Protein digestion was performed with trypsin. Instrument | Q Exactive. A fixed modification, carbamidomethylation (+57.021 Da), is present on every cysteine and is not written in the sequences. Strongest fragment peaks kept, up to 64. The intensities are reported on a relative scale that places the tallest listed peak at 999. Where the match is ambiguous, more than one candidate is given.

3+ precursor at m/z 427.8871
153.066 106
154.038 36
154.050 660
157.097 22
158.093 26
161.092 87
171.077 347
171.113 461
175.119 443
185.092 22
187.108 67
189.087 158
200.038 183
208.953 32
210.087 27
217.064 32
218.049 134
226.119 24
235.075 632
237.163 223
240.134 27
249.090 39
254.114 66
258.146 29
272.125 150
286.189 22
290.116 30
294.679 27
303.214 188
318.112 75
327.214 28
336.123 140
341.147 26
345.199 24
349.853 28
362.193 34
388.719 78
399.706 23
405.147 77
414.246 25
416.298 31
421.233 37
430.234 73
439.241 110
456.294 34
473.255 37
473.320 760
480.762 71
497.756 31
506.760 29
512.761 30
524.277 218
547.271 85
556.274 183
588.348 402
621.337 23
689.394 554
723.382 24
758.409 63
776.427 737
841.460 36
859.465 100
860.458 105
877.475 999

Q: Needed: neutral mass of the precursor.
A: The expression (m/z − 1.00728) × 3 evaluates to 1280.639 Da.

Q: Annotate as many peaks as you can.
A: y1-NH3 158.093, int TS-CO 161.092, int TS-H2O 171.077, b2 171.113, y1 175.119, int VS 187.108, int TS 189.087, int SM(+15.99)-H2O 217.064, int SM(+15.99) 235.075, y4²⁺ 237.163, b3-H2O 240.134, int M(+15.99)T 249.090, b3 258.146, y2-NH3 286.189, y5²⁺ 294.679, y2 303.214, int SM(+15.99)T-H2O 318.112, int SM(+15.99)T 336.123, y6²⁺ 345.199, y7²⁺ 388.719, y3 416.298, y8-H2O²⁺ 430.234, y8²⁺ 439.241, y4-NH3 456.294, y4 473.320, y9-CH4SO²⁺ 480.762, y9²⁺ 512.761, y10-CH4SO²⁺ 524.277, y10-H2O²⁺ 547.271, y10²⁺ 556.274, y5 588.348, y6 689.394, y7 776.427, y8-H2O 859.465, y8 877.475

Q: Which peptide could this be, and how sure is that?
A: AVSM(+15.99)TSTDGLKR (very strong)

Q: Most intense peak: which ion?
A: That peak, m/z 877.475, is y8: the last 8 residues (TSTDGLKR), charge 1+.

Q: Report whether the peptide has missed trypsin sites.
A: The number of missed sites is 1: after K11.

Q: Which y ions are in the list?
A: y1, y2, y3, y4, y5, y6, y7, y8, y9 and y10.